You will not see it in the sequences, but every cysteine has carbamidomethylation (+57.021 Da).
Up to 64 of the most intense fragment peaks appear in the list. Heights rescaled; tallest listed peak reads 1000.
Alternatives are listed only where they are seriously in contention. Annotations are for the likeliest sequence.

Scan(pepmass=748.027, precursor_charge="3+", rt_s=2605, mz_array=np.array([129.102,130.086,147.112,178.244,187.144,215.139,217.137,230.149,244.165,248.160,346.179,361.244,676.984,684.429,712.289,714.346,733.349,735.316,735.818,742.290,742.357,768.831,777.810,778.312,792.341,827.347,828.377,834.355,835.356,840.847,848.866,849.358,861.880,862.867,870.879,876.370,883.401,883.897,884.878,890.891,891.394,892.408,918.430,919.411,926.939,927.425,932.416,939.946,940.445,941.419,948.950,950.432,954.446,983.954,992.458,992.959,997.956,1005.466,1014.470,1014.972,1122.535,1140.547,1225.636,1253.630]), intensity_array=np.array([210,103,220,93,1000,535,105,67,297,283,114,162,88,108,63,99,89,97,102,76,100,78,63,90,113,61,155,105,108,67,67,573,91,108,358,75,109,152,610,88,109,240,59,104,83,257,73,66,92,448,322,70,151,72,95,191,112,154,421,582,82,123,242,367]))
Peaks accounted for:
ion	m/z
y1-18	129.102
y1-17	130.086
y1	147.112
a2	187.144
b2	215.139
y2-18	230.149
y2	248.160
b3	346.179
y3	361.244
y19^3+	714.346
prec-17^3+	742.357
y15^2+	828.377
y16-18^2+	883.401
y16-17^2+	883.897
y16^2+	892.408
y17-18^2+	939.946
y17-17^2+	940.445
y17^2+	948.950
y18-18^2+	1005.466
y18^2+	1014.470
y18^2+ 13C	1014.972
Interpretation: TLMLQNATINSEDNNAILTK with a calcium ion in place of two protons (+37.947 Da); the site is not settled (40%)
Precursor neutral mass: 2241.059 Da

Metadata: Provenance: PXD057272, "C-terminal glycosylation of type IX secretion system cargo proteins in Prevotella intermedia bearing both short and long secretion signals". This one is from Prevotella intermedia ATCC 25611 = DSM 20706. Sample conditions: strain: ATCC 25611; medium: brain-heart infusion and tryptic soy broth with hemin, vitamin K and cysteine; time: 24 h growth. The protein sample was treated with trypsin for digestion. Mass spectrometer: Orbitrap Fusion Lumos. Fragmentation method: HCD.